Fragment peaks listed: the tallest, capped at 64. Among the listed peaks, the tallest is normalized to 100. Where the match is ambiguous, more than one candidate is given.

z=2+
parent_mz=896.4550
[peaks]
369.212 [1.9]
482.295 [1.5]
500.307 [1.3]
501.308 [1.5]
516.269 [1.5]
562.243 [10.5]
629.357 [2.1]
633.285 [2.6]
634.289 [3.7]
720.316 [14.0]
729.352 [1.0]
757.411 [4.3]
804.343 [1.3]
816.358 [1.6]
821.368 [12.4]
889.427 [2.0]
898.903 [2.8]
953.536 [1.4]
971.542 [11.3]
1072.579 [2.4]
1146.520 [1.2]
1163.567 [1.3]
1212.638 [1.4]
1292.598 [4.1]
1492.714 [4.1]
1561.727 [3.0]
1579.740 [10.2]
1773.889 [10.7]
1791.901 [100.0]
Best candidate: VISSIEQK[hydroxyisobutyryl]TSADGNEK
Confidence: very likely, 90%
PTMs: hydroxyisobutyrylation on K8
Formula: C74H126N20O31
Bonds covered: 9 of 15
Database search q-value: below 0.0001
Source protein: 14-3-3 protein gamma (Ywhag, P61982)
Residues: 62-77
Protein's organism: Mus musculus
Precursor neutral mass: 1790.895 Da
Residues whose order the peaks leave open: V1-I2, S4-I5, D12-K16
What each peak is:
1791.901  prec
720.316  y7
821.368  y8
971.542  b8
562.243  y5
1579.740  y14
757.411  b7
1492.714  y13
1292.598  y11
1561.727  y14-H2O
633.285  y6
1072.579  b9
629.357  b6
369.212  b4-H2O
482.295  b5-H2O
953.536  b8-H2O
1212.638  b11-H2O
1163.567  y10
500.307  b5
804.343  y8-NH3
1146.520  y10-NH3

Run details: The material is from Mus musculus. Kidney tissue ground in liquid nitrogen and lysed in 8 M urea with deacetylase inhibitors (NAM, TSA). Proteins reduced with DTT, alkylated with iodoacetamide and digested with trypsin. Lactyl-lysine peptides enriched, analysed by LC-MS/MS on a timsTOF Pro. Experimental condition: material: kidney. Protein digestion was performed with trypsin. The data come from timsTOF Pro. The peak lists were processed by MaxQuant, which moves fragments of known charge to their 1+ m/z.